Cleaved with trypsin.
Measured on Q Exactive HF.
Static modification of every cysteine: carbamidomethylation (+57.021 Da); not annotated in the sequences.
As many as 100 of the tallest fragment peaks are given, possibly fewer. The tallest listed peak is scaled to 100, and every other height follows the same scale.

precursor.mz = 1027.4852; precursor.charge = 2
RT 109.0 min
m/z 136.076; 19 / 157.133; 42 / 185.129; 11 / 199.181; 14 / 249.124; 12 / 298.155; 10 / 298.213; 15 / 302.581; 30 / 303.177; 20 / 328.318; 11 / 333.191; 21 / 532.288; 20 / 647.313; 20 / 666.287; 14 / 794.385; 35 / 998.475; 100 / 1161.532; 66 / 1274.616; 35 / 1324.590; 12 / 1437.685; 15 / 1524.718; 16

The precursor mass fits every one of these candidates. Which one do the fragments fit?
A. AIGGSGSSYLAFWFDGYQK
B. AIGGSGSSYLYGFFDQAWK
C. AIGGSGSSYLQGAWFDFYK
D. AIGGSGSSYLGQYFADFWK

AIGGSGSSYLYGFFDQAWK, labeled B. Match counts for b and y ions: 5 for A, 10 for B, 5 for C and 6 for D.

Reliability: 0.99
Ion assignments: 333.191 [y2] | 532.288 [y4] | 647.313 [y5] | 794.385 [y6] | 998.475 [y8] | 1161.532 [y9] | 1274.616 [y10] | 1437.685 [y11] | 1524.718 [y12] | 185.129 [b2] | 157.133 [a2] | 136.076 [immonium Y]